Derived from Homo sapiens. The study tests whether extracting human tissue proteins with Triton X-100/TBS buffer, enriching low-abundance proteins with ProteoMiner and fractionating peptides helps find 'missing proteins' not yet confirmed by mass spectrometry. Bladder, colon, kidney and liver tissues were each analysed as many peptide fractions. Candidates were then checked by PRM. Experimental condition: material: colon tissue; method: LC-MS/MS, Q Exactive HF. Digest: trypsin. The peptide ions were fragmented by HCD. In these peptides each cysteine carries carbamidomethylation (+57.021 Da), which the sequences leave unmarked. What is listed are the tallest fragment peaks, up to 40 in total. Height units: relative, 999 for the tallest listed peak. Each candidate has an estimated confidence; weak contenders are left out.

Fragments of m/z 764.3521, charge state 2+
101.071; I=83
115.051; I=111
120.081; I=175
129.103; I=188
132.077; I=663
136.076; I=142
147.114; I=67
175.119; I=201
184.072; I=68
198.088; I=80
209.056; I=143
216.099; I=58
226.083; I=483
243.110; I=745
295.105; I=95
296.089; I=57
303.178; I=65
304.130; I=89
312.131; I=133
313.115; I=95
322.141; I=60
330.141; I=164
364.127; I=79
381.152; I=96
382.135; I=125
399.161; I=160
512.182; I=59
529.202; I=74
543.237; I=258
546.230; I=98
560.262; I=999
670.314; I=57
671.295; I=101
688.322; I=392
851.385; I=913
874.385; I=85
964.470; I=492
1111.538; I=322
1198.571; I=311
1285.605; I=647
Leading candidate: NQSSFIYQPCQR (0.99)
Molecular formula: C65H98N20O21S
Precursor mass error: -2.6 ppm
Observed mass: 1526.690 Da
Order taken from the database: N1-Q2, P9-C10
Marked peaks: 175.12 is y1, 303.18 is y2, 560.26 is y4, 688.32 is y5, 851.39 is y6, 964.47 is y7, 1111.54 is y8, 1198.57 is y9, 1285.61 is y10, 243.11 is b2, 330.14 is b3, 543.24 is y4-NH3, 671.30 is y5-NH3, 226.08 is b2-NH3, 312.13 is b3-H2O, 313.12 is b3-NH3, 399.16 is b4-H2O, 546.23 is b5-H2O, 198.09 is QS-H2O internal, 216.10 is QS internal, 304.13 is SSF-H2O internal, 322.14 is SSF internal, 101.07 is imm Q, 120.08 is imm F, 136.08 is imm Y